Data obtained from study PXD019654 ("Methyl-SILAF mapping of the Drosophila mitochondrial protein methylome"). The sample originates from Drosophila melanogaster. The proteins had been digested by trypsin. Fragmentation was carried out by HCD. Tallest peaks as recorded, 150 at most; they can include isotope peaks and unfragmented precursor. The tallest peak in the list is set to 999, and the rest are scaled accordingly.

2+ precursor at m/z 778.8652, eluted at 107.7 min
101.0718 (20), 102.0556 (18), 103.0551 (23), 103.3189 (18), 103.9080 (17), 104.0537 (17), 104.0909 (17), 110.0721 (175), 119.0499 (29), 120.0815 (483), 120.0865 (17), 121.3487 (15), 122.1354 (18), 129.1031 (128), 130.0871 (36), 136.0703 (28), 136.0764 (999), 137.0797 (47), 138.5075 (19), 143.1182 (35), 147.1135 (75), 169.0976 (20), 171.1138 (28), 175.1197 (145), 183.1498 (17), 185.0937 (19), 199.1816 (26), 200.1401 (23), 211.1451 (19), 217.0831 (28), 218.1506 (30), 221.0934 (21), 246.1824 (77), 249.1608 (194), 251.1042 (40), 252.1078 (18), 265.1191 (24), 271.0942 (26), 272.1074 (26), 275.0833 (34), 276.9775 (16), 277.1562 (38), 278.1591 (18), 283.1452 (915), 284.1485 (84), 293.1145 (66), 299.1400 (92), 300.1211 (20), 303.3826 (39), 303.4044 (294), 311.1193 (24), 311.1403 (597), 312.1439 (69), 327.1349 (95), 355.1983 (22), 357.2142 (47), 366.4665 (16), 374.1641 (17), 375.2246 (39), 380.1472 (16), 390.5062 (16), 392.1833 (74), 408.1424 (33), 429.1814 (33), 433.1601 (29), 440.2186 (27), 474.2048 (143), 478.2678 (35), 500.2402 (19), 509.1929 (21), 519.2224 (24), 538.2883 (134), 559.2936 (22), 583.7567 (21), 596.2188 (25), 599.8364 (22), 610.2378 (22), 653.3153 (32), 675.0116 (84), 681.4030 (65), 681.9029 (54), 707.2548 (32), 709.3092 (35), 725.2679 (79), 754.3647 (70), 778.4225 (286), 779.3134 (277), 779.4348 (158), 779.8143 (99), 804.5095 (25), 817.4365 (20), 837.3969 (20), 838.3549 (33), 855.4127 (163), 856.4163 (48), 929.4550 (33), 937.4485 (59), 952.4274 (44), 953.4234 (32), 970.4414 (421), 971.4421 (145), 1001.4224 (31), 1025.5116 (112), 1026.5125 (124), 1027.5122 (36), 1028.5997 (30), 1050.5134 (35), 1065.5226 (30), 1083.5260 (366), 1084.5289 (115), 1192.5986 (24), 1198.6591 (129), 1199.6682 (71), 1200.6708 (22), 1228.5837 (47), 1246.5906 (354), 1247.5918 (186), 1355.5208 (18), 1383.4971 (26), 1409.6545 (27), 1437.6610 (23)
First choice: FYYIDTTDYEVK (prob. 99%)
Modifications: none
Mass error: +4.9 ppm
Precursor neutral mass: 1555.716 Da
Peak annotations: 136.0764 (Imm-Y), 283.1452 (a2+), 311.1403 (b2+), 120.0815 (Imm-F), 970.4414 (y8+), 1083.5260 (y9+), 1246.5906 (y10+), 249.1608 (int(YI-CO)), 1247.5918 (y10+ isotope), 855.4127 (y7+), 971.4421 (y8+ isotope), 474.2048 (b3+), 538.2883 (y4+), 129.1031 (y1-H2O+), 1084.5289 (y9+ isotope), 327.1349 (int(YY)), 299.1400 (int(YY-CO)), 284.1485 (a2+ isotope), 246.1824 (y2+), 147.1135 (y1+), 392.1833 (int(YID)), 754.3647 (y6+), 312.1439 (b2+ isotope), 293.1145 (int(YE)), 856.4163 (y7+ isotope), 137.0797 (Imm-Y isotope), 357.2142 (y3-H2O+), 1228.5837 (y10-H2O+), 952.4274 (y8-H2O+), 375.2246 (y3+), 277.1562 (int(YI)), 130.0871 (y1-NH3+), 408.1424 (int(DYE)), 953.4234 (y8-H2O+ isotope), 653.3153 (y5+), 1001.4224 (b8-H2O+), 1065.5226 (y9-H2O+), 433.1601 (int(DTTD)), 217.0831 (int(DT)), 1409.6545 (y11+), 440.2186 (int(YYI)), 265.1191 (int(YE-CO)), 509.1929 (int(TDYE)), 837.3969 (y7-H2O+), 102.0556 (Imm-E), 380.1472 (int(TDY))